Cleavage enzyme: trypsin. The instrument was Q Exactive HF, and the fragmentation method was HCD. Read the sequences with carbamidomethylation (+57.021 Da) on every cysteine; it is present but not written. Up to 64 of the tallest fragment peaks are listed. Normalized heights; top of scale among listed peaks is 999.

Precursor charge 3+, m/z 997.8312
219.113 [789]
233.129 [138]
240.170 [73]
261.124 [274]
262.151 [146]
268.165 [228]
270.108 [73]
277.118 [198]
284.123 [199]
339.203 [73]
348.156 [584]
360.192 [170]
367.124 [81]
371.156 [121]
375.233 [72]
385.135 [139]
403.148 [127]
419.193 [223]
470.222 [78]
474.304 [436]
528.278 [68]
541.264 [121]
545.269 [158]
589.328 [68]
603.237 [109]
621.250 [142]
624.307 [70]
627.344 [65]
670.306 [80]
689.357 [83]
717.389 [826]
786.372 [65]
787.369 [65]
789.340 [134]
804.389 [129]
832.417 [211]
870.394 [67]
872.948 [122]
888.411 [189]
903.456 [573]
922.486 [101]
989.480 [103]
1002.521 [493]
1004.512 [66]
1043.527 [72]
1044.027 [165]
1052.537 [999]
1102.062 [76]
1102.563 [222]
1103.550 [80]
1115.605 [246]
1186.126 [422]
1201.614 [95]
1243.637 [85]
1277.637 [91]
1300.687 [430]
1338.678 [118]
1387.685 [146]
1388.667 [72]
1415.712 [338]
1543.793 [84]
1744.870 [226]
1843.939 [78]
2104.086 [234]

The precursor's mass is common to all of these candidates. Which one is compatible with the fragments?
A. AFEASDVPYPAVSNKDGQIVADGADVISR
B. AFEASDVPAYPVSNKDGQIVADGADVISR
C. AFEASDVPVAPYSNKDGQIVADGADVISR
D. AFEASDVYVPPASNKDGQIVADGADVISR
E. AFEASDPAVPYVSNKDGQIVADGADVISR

Best fit: E

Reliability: very high, 99%
Labelled peaks: [(219.11, "b2"), (233.13, "internal PY-CO"), (261.12, "internal PY"), (262.15, "y2"), (268.17, "internal PAV"), (277.12, "internal FE"), (284.12, "internal DPA"), (348.16, "b3"), (360.19, "internal VPY"), (371.16, "internal ASDP"), (375.23, "y3"), (403.15, "internal EASD"), (419.19, "b4"), (474.30, "y4"), (528.28, "internal PAVPY"), (589.33, "y5"), (603.24, "b6-H2O"), (621.25, "b6"), (689.36, "internal PYVSNK"), (717.39, "y7"), (789.34, "b8"), (832.42, "y8"), (870.39, "b9-H2O"), (872.95, "y17^2+"), (888.41, "b9"), (903.46, "y9"), (922.49, "y18^2+"), (1002.52, "y10"), (1043.53, "y20-H2O^2+"), (1044.03, "y20-NH3^2+"), (1052.54, "y20^2+"), (1102.06, "y21^2+"), (1115.61, "y11"), (1186.13, "y23^2+"), (1243.64, "y24^2+"), (1300.69, "y13"), (1415.71, "y14"), (1543.79, "y15"), (1744.87, "y17"), (1843.94, "y18"), (2104.09, "y20")]